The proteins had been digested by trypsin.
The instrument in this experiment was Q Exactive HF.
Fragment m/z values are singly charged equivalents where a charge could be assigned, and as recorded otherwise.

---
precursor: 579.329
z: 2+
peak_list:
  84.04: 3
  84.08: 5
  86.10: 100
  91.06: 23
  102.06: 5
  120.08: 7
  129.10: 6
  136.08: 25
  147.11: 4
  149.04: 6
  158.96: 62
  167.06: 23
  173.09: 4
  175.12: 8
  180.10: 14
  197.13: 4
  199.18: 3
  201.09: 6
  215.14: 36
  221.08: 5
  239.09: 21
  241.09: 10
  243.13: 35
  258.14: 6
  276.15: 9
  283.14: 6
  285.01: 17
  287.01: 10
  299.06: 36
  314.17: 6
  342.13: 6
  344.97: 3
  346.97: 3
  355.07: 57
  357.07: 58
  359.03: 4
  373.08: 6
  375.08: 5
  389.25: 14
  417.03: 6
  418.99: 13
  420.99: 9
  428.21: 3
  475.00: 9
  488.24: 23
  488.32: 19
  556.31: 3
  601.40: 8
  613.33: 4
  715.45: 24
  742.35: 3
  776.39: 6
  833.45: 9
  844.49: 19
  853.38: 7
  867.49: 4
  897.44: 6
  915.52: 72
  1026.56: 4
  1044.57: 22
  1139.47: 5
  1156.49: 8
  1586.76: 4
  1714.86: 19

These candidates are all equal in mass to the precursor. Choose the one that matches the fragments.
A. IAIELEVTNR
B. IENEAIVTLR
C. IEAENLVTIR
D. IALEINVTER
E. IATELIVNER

Option C.

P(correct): 99%
Matched peaks:
mz,ion
86.10,immonium L/I
915.52,y8
215.14,a2
243.13,b2
715.45,y6
1044.57,y9
488.32,y4
844.49,y7
389.25,y3
175.12,y1
601.40,y5
314.17,b3
102.06,immonium E
1026.56,y9-H2O
84.04,immonium E-H2O
428.21,AENL internal